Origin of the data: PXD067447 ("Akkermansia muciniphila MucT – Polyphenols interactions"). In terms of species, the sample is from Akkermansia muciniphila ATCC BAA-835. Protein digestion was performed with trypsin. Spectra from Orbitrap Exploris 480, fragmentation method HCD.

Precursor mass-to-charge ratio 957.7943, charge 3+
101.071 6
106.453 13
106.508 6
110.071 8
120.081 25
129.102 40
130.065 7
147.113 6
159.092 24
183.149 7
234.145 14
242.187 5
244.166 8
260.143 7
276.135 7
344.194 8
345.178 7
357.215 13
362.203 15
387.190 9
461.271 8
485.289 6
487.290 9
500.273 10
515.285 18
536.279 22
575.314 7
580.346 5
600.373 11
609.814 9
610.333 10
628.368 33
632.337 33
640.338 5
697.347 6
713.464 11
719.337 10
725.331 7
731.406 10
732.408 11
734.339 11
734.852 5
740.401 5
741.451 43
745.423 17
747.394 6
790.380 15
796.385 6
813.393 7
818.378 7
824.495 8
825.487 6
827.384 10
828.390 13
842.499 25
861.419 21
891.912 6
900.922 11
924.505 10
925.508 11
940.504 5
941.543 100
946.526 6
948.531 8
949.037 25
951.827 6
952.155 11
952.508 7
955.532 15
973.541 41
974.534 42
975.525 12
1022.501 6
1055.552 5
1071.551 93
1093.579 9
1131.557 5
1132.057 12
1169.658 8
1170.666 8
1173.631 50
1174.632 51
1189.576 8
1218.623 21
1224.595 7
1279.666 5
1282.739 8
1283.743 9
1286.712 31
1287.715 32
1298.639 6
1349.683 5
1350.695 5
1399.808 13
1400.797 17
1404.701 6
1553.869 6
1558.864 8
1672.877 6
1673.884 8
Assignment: MKKMEVSTSTDGATWFPLAATENMPK
How sure: 0.90
PTMs: none | Molecular formula: C125H199N31O40S3 | Calculated monoisotopic mass: 2870.3653 Da | Backbone bonds with an ion: 11 of 25 | Source protein: Tetratricopeptide TPR_2 repeat protein (Amuc_0025, B2UL83) | Neutral mass: 2870.361 Da
Identified fragments: 120.081 [imm F], 129.102 [y1-H2O], 147.113 [y1], 159.092 [imm W], 244.166 [y2], 260.143 [b2], 536.279 [y10^2], 609.814 [y11^2], 719.337 [y6], 725.331 [b14-H2O^2], 734.339 [b14^2], 747.394 [b6], 790.380 [y7], 818.378 [b15-H2O^2], 827.384 [b15^2], 861.419 [y8], 891.912 [b16-H2O^2], 900.922 [b16^2], 1022.501 [b9], 1071.551 [y10], 1218.623 [y11], 1404.701 [y12]
Apparently also in the isolation window: KIDSALLTMPVIGNVQSK, 2+, precursor 957.54. Ions: 234.145 [y2], 242.187 [b2], 357.215 [b3], 362.203 [y3], 461.271 [y4], 515.285 [b5], 575.314 [y5], 628.368 [b6], 632.337 [y6], 741.451 [b7], 745.423 [y7], 842.499 [b8], 941.543 [y9], 973.541 [b9], 1169.658 [b11], 1173.631 [y11], 1282.739 [b12], 1286.712 [y12], 1399.808 [y13]